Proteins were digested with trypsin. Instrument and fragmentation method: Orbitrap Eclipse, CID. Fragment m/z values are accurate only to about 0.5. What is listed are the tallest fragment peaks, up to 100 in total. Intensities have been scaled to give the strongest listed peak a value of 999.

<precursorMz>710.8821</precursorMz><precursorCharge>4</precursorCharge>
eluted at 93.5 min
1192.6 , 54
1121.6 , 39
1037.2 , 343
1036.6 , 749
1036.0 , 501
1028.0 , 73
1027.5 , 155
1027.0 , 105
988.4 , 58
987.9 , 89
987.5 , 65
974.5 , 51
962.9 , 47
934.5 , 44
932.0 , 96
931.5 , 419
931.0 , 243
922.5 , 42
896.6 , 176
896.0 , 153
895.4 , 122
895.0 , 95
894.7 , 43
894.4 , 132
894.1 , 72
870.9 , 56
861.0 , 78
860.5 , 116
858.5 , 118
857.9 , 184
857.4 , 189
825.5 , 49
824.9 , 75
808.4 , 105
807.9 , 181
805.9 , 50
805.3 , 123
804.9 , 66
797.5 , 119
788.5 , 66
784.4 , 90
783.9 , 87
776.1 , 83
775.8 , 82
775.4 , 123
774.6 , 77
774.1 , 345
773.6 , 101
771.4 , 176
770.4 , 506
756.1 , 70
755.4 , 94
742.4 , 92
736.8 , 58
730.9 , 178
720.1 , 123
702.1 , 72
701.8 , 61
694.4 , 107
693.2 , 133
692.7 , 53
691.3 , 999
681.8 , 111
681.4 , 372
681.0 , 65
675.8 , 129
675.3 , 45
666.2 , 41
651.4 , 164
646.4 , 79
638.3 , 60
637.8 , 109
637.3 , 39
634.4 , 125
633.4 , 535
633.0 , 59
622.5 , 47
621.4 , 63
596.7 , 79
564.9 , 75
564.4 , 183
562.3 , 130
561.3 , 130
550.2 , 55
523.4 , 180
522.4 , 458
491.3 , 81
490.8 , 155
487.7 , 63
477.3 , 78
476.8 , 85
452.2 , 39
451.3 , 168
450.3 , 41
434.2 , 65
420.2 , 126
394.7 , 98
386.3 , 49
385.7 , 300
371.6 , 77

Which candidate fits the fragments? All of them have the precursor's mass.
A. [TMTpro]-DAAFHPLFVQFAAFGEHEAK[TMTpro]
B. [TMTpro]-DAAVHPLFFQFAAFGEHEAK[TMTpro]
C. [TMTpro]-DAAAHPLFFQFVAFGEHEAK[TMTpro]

The answer is C. Counting the matched b and y ions gives 25 for A, 26 for B and 42 for C.

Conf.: 0.99
Assignments: 691.3 = y15³⁺, 633.4 = b4, 770.4 = b5, 1036.0 = y15²⁺, 522.4 = y2, 774.1 = b18³⁺, 385.7 = b5²⁺, 931.0 = y13²⁺, 857.4 = y12²⁺, 564.4 = b8²⁺, 523.4 = y2 iso1, 451.3 = y1, 651.4 = y3, 490.8 = b7²⁺, 561.3 = y7²⁺, 420.2 = b1, 720.1 = y10²⁺, 860.5 = b13²⁺, 1027.0 = b16²⁺ or y15-H2O²⁺, 394.7 = y4²⁺, 783.9 = y11²⁺, 491.3 = b2, 646.4 = y9²⁺, 824.9 = b12²⁺, 788.5 = y4, 487.7 = y6²⁺, 1192.6 = y8, 974.5 = y6, 452.2 = y1 iso1, 1121.6 = y7